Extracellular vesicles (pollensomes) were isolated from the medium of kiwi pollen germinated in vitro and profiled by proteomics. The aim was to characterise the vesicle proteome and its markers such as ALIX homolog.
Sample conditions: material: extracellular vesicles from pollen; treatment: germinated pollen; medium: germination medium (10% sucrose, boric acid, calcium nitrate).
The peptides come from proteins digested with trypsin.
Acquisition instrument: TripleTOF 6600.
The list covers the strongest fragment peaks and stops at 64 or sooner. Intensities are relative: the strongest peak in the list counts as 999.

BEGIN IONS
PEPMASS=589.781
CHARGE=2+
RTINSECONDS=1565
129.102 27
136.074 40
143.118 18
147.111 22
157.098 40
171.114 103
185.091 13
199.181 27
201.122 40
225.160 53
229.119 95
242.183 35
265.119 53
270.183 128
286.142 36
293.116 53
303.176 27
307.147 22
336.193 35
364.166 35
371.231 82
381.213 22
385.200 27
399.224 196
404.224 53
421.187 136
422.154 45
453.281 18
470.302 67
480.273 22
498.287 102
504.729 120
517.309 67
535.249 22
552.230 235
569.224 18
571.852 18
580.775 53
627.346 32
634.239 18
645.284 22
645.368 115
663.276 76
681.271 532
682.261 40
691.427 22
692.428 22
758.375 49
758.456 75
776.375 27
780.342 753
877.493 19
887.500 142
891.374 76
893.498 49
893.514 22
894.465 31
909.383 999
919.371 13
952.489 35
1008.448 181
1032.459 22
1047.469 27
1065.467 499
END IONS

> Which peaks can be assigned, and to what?
y1 147.111, y2 307.147, y3 364.166, y4 421.187, y5 552.230, y6 681.271, y7 780.342, y8 909.383, y9 1008.448, y9^2 504.729, y10 1065.467, b2 171.114, b3 270.183, b4 399.224, b5 498.287, b6 627.346, b7 758.375, b10 1032.459, y1-H2O 129.102, y8-H2O 891.374, y10-H2O 1047.469, b4-H2O 381.213, b5-H2O 480.273, a2 143.118, a3 242.183, a4 371.231, a5 470.302, prec-H2O^2 580.775, int GV 157.098, int VE-CO 201.122, int VE 229.119, int GVE 286.142

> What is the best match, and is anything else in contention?
1. LGVEVEMGGC(+57.02)K, 0.99

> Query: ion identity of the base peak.
The peak at m/z 909.383 comes from y8, that is, the last 8 residues (EVEMGGCK), charge 1+.

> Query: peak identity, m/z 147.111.
The ion y1 accounts for m/z 147.111: the last residue (K), charge 1+.

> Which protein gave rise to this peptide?
ATP citrate synthase (CEY00_Acc33174, A0A2R6P4I1), residues 89 to 99 (shared; other genes: 1).

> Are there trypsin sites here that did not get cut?
Missed cleavages: none.